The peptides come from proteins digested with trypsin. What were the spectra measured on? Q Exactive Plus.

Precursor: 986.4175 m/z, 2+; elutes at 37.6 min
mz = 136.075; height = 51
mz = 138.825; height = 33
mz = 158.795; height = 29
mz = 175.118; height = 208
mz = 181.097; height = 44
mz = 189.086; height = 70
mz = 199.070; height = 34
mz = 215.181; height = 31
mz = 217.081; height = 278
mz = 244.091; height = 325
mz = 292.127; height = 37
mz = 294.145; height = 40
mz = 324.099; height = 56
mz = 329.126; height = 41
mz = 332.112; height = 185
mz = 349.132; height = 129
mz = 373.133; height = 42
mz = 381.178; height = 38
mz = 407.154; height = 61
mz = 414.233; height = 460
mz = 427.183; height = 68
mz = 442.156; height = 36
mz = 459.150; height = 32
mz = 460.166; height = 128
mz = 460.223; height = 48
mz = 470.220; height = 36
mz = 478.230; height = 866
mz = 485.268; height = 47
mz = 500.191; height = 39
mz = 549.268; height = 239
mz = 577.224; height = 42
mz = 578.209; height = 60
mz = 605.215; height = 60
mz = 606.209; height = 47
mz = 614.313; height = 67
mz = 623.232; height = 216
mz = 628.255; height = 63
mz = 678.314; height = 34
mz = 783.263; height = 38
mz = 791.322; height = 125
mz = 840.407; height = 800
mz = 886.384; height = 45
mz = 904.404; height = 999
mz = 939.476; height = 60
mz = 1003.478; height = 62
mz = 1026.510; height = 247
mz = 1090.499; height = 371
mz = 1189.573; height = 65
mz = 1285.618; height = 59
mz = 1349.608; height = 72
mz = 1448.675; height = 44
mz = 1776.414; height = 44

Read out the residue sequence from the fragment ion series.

For precursor m/z 986.4175 and charge 2+: neutral mass 1970.820 Da.

y ladder, starting at 19.018 for water plus a proton, read from the C-terminus:
y2 294.145: +275.127 = tentatively F + Q, or K + M(+15.99), order unknown
y3 381.178: +87.033 = S
y4 478.230: +97.052 = P
y5 549.268: +71.038 = A
y6 678.314: +129.046 = E
y8 904.404: +226.090 = tentatively E + P, order unknown
y9 1003.478: +99.074 = V
y10 1090.499: +87.021 = S
y11 1189.573: +99.074 = V
y12 1349.608: +160.035 = C(+57.02)
From: last y ion; to: whole peptide (MH+); difference: 622.22 = an unread stretch

b fragments, read from the N-terminus, starting with one proton (1.007):
b2 217.081: +216.074 = tentatively D + T, or E + S, order unknown
b3 332.112: +115.031 = D
b4 460.166: +128.054 = Q
b5 623.232: +163.066 = Y
b6 783.263: +160.031 = C(+57.02)

Sequence with mass gaps: <216.074>DQYC[+57.0215]VSV<226.090>EAPS<275.127>.

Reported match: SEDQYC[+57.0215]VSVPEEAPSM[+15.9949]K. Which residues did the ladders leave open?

Gap 216.074 -> SE (216.075)
Gap 226.090 -> PE (226.095)
Gap 275.127 -> M[+15.9949]K (275.130)
The whole peptide comes to 1970.824 Da, against 1970.820 measured.

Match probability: 99%
Assignments:
  136.075 imm. Y
  189.086 a(2)+
  199.070 b(2)-H2O+
  217.081 b(2)+
  244.091 internal DQ
  292.127 internal QY
  294.145 y(2)+
  324.099 internal YC[+57.0215]
  332.112 b(3)+
  373.133 internal EDQ
  381.178 y(3)+
  407.154 internal DQY
  414.233 y(4)-CH4SO+
  427.183 internal PEEA
  442.156 b(4)-H2O+
  460.166 b(4)+
  460.223 y(4)-H2O+
  478.230 y(4)+
  485.268 y(5)-CH4SO+
  549.268 y(5)+
  605.215 b(5)-H2O+
  606.209 b(5)-NH3+
  614.313 y(6)-CH4SO+
  623.232 b(5)+
  678.314 y(6)+
  783.263 b(6)+
  840.407 y(8)-CH4SO+
  886.384 y(8)-H2O+
  904.404 y(8)+
  939.476 y(9)-CH4SO+
  1003.478 y(9)+
  1026.510 y(10)-CH4SO+
  1090.499 y(10)+
  1189.573 y(11)+
  1349.608 y(12)+
  1448.675 y(13)-CH4SO+